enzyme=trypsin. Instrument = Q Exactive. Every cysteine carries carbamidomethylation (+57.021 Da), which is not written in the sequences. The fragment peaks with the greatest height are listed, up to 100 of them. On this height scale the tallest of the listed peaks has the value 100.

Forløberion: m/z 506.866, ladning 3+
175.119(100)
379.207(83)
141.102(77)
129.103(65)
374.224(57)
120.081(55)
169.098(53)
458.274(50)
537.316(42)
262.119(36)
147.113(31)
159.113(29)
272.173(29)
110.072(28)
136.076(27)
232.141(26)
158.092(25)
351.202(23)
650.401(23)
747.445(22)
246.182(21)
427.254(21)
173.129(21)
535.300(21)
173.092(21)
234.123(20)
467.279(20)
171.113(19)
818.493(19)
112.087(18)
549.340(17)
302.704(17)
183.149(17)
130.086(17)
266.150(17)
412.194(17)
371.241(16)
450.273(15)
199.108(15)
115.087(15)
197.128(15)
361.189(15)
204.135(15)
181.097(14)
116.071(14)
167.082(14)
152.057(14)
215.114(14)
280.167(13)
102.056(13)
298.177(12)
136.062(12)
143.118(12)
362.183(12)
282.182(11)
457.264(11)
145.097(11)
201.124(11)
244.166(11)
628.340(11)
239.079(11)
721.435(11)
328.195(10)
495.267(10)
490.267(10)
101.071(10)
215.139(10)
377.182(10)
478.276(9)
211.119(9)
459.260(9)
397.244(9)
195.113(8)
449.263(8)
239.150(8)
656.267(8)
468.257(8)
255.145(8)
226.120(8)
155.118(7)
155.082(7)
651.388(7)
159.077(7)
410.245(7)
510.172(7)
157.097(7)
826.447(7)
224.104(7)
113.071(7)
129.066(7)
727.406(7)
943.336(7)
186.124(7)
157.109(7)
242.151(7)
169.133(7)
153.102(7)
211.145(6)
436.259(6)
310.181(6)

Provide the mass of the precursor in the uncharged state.
1517.576 Da, i.e. (m/z − 1.00728) × 3.

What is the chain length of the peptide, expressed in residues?
13 residues long.

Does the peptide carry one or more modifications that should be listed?
Yes, modified as follows: phosphorylation on S3.

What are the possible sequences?
1) ARS[Phospho]DEDDDGVFGR (confidence 0.99)

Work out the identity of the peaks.
102.056 [E immonium]; 112.087 [R-17 immonium]; 120.081 [F immonium]; 157.109 [y1-18]; 158.092 [y1-17]; 175.119 [y1]; 211.119 [b2-17]; 215.114 [y2-17]; 232.141 [y2]; 361.189 [int. GVFG]; 362.183 [y3-17]; 379.207 [y3]; 412.194 [b4-98]; 478.276 [y4]; 510.172 [b4]; 535.300 [y5]; 656.267 [b6-98]; 943.336 [b9-98]